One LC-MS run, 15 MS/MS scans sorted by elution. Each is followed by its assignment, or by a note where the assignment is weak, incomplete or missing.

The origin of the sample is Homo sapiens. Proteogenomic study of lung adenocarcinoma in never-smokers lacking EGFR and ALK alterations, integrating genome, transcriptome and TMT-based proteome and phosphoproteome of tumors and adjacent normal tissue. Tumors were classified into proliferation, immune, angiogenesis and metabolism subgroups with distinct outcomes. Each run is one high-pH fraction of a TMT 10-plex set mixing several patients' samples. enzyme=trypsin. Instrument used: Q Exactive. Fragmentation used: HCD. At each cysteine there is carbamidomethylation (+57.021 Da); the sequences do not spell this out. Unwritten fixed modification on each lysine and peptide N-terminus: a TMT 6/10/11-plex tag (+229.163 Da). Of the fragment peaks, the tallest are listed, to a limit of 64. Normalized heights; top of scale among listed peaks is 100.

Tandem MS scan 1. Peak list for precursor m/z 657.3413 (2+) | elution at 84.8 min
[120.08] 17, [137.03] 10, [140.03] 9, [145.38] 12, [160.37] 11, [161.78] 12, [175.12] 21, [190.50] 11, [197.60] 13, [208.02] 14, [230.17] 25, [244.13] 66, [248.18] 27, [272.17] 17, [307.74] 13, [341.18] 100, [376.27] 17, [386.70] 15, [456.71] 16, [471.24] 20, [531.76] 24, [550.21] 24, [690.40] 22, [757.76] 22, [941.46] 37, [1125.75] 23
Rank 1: none found

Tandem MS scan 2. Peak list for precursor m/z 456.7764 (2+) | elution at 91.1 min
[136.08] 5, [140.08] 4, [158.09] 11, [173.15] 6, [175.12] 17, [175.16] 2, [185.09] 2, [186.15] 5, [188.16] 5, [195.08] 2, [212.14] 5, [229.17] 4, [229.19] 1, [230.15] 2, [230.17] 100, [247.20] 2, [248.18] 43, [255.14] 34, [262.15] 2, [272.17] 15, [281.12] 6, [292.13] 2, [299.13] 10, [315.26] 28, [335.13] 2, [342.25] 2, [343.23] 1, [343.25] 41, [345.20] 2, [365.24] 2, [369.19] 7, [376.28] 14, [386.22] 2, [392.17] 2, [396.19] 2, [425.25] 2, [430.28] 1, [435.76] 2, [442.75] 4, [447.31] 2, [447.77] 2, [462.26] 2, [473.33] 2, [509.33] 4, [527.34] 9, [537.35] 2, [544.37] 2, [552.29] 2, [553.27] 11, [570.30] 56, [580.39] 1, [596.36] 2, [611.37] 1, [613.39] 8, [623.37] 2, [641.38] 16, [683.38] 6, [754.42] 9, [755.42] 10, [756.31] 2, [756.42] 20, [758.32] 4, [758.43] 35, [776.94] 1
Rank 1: none found

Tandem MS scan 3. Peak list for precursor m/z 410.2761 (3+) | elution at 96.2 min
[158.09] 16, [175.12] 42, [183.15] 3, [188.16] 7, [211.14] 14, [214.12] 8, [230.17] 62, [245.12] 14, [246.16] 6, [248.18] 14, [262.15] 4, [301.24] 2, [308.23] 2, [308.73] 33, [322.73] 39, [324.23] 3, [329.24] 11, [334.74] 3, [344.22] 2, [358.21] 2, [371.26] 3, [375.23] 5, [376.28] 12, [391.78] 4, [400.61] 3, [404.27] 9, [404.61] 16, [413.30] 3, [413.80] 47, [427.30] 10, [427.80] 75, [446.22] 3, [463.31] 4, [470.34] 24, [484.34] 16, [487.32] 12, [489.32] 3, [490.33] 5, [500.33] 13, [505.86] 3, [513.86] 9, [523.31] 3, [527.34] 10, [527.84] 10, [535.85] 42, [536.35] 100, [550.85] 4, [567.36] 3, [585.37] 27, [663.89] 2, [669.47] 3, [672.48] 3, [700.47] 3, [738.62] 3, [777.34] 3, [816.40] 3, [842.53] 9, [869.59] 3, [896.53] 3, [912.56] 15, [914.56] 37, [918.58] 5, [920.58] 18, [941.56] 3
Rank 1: GKPLISR [0.75]
Fragment annotation:
158.09	y1-17
175.12	y1
230.17	cleaved tag
245.12	y2-17
262.15	y2
322.73	b2^2
324.23	internal PLI
358.21	y3-17
371.26	b3^2
375.23	y3
404.27	prec-18^3
427.80	b4^2
463.31	y6-17^2
484.34	b5^2
567.36	y5-18
585.37	y5

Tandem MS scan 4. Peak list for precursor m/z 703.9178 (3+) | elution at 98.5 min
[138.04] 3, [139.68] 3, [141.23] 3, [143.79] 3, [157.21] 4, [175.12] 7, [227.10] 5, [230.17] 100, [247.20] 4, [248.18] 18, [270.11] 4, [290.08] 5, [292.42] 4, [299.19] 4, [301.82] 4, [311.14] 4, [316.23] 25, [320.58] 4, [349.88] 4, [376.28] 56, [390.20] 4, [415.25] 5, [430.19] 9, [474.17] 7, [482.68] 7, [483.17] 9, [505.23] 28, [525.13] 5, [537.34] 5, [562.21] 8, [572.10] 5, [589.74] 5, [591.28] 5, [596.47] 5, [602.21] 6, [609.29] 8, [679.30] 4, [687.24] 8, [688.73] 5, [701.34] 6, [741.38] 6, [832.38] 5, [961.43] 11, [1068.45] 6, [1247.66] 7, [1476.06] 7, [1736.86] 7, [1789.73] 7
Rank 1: unknown

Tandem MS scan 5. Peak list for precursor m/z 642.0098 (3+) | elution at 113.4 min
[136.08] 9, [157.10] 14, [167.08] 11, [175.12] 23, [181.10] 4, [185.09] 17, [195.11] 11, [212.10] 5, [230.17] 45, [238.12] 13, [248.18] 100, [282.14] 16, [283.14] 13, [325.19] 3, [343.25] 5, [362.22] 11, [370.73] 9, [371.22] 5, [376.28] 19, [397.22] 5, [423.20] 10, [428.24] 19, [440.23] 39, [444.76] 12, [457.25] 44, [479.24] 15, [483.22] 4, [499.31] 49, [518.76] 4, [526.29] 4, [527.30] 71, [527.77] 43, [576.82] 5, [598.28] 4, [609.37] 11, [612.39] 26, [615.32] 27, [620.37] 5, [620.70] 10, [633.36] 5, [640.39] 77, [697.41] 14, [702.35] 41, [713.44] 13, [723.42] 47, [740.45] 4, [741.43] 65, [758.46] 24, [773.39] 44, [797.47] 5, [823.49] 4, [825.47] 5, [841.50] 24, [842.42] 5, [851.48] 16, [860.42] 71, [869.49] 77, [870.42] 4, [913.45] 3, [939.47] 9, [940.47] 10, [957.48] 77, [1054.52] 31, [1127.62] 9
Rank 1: no peptide assigned

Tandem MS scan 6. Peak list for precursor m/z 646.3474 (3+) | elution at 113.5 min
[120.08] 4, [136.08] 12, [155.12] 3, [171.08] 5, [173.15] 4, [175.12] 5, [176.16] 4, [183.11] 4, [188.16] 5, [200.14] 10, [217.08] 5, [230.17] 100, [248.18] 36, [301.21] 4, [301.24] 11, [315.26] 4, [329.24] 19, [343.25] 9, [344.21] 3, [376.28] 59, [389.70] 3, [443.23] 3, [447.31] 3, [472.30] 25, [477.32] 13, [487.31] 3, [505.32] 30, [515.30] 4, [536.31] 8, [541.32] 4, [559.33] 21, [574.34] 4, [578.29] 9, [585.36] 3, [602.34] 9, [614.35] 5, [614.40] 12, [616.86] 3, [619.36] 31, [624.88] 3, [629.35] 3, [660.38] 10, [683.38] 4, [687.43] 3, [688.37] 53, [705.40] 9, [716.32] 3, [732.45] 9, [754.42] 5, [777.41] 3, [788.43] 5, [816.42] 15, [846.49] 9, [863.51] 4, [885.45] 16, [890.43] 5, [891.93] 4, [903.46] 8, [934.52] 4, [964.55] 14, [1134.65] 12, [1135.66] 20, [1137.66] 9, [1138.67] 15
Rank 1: no confident match
Several fragments fit a peptide of similar m/z: VTGSLETK, charge 2, m/z 646.90; its peaks: y1 376.28, y2 477.32, b3 487.31, b4 574.34, b5 687.43, y6 863.51, y7 964.55

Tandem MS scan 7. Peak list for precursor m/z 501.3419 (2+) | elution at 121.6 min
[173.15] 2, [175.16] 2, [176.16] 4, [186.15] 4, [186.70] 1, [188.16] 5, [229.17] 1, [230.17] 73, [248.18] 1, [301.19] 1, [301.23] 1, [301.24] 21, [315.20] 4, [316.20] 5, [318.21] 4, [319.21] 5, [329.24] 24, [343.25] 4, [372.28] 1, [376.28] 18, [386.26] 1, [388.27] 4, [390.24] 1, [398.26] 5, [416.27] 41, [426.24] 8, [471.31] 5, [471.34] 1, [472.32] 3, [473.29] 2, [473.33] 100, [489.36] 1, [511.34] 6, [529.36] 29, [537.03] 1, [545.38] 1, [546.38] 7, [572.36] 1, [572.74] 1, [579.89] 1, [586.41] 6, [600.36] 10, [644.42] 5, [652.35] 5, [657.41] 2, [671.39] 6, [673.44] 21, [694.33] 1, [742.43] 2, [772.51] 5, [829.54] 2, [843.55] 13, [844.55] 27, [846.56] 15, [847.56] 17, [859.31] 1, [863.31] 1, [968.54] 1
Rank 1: no reliable match

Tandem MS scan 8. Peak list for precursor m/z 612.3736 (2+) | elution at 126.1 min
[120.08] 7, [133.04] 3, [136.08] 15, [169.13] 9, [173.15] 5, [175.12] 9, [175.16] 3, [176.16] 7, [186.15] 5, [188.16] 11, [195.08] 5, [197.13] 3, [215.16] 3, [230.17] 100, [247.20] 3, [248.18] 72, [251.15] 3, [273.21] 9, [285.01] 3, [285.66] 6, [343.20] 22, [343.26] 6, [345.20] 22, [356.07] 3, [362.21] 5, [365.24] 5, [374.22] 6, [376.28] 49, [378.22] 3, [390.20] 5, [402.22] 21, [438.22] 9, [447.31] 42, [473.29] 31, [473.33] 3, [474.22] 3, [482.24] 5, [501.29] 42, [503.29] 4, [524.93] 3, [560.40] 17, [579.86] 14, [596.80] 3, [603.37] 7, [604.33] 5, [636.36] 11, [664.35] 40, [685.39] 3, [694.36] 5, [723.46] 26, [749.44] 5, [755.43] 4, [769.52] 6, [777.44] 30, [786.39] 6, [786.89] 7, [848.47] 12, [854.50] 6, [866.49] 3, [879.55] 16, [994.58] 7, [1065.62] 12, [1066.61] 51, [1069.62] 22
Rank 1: no peptide assigned

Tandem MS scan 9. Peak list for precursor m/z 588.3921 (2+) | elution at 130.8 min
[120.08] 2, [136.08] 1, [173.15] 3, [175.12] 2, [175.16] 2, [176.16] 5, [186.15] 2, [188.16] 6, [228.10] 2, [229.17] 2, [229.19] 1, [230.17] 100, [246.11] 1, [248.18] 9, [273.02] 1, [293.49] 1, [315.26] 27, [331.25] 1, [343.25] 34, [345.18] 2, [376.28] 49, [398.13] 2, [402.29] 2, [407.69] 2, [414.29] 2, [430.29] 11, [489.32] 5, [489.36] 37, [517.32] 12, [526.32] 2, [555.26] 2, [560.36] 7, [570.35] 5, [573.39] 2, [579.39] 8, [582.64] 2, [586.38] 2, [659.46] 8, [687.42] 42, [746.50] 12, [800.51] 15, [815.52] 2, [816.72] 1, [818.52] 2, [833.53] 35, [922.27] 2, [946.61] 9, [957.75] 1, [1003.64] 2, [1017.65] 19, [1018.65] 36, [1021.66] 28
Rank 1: ISSAVLK [0.60]
Fragment annotation:
228.10	internal SSA-18
230.17	cleaved tag
246.11	internal SSA
315.26	a1
343.25	b1
345.18	internal SSAV
376.28	y1
402.29	a2
430.29	b2
489.32	a3
489.36	y2
517.32	b3
570.35	b4-18
579.39	prec-18^2
659.46	y4
687.42	b5
746.50	y5
800.51	b6
815.52	y6-18
833.53	y6

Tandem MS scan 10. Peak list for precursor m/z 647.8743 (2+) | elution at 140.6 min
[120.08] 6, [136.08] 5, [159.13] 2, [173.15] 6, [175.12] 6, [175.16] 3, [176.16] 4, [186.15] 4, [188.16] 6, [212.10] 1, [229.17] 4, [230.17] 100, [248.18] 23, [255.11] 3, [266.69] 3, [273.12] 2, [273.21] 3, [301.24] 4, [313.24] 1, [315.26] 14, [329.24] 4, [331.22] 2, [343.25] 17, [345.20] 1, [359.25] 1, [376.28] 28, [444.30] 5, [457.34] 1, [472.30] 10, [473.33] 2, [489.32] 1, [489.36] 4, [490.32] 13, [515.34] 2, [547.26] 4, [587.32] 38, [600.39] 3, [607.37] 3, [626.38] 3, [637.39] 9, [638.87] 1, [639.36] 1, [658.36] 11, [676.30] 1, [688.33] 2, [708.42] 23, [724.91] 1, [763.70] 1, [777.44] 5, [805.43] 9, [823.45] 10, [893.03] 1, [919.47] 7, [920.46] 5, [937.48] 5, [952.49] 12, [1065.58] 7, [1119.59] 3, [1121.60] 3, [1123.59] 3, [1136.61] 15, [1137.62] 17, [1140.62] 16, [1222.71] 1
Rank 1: LEDAFNK [0.95]
Fragment annotation:
120.08	imm F
230.17	cleaved tag
315.26	a1
343.25	b1
359.25	y1-17
376.28	y1
444.30	a2
472.30	b2
490.32	y2
587.32	b3
637.39	y3
638.87	prec-18^2
639.36	prec-17^2
658.36	b4
708.42	y4
777.44	a5
805.43	b5
823.45	y5
919.47	b6
952.49	y6

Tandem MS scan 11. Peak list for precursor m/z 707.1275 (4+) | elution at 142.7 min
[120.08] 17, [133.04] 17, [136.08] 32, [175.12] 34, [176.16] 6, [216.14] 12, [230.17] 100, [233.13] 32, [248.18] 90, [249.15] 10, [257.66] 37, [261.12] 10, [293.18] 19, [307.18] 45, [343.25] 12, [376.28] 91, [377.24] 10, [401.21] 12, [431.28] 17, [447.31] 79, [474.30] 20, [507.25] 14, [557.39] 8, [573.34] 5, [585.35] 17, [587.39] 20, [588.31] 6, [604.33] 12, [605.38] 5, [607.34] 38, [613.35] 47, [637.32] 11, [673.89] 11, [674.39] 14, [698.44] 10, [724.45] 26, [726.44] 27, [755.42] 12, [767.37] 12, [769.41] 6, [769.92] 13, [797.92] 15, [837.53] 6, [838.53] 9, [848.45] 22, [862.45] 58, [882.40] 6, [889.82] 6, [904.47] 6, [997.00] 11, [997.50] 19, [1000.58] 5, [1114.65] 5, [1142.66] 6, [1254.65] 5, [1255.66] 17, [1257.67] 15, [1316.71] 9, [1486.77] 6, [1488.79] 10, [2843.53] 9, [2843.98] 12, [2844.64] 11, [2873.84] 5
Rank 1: unknown

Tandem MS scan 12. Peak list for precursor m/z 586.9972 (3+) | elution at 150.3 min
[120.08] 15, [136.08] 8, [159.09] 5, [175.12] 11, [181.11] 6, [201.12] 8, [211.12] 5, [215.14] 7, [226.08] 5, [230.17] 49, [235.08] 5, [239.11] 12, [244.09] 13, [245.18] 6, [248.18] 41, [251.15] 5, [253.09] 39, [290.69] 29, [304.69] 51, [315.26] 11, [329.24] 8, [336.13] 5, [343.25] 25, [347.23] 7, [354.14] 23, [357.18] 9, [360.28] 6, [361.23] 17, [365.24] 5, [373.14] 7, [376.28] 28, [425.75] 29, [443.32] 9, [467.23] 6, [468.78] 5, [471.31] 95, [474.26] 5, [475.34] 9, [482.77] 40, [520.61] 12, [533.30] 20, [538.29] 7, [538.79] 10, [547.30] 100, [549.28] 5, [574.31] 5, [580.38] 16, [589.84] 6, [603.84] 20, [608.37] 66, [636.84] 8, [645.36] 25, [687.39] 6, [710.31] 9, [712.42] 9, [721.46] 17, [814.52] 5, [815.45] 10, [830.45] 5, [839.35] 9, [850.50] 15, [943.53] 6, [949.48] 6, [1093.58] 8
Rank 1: no peptide assigned

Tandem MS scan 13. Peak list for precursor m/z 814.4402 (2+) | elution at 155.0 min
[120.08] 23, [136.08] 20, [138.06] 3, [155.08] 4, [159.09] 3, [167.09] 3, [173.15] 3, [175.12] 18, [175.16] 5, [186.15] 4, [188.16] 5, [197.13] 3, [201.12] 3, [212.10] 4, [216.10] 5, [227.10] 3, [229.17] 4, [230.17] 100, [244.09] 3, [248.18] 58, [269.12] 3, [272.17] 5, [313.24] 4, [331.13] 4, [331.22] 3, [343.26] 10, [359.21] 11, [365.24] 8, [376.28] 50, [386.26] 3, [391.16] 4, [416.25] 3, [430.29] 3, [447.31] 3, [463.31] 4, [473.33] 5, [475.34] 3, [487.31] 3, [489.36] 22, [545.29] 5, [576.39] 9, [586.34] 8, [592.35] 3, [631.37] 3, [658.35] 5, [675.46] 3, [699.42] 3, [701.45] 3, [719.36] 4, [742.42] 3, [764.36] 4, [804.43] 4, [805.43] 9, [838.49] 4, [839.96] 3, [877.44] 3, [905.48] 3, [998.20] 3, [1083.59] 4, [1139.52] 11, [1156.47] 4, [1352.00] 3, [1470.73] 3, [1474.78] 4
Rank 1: WESSASFDLK [0.85]
Fragment annotation:
120.08	imm F
159.09	imm W
230.17	cleaved tag
376.28	y1
416.25	b1
489.36	y2
545.29	b2
719.36	b4
805.43	prec-18^2
838.49	y5
877.44	b6
1083.59	y8
1139.52	b8

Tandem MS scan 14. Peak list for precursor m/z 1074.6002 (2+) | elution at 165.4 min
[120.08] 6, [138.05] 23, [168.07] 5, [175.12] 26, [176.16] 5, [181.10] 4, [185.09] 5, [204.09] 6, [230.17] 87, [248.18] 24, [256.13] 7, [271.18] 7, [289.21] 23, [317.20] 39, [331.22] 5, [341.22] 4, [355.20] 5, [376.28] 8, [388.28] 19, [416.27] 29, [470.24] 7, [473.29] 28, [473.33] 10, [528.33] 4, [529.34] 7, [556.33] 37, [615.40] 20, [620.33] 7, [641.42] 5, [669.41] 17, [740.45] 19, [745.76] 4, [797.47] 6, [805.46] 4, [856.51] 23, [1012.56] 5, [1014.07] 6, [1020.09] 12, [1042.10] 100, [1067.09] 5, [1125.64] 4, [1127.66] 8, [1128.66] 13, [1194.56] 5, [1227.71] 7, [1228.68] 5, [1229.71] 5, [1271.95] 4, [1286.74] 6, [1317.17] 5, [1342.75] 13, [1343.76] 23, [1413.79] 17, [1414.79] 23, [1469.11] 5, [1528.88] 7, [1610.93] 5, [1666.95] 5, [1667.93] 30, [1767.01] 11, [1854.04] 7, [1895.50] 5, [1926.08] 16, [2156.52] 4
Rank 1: unidentified

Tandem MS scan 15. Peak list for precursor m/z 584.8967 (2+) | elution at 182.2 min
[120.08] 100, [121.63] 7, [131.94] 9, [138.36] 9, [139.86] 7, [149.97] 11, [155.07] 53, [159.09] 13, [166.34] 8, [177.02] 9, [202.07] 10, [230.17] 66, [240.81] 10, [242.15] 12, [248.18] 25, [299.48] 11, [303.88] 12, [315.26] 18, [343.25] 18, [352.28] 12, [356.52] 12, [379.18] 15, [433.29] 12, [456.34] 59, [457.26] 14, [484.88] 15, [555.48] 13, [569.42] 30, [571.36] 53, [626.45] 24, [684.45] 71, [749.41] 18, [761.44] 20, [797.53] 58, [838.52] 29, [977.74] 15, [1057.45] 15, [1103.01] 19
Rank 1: no reliable match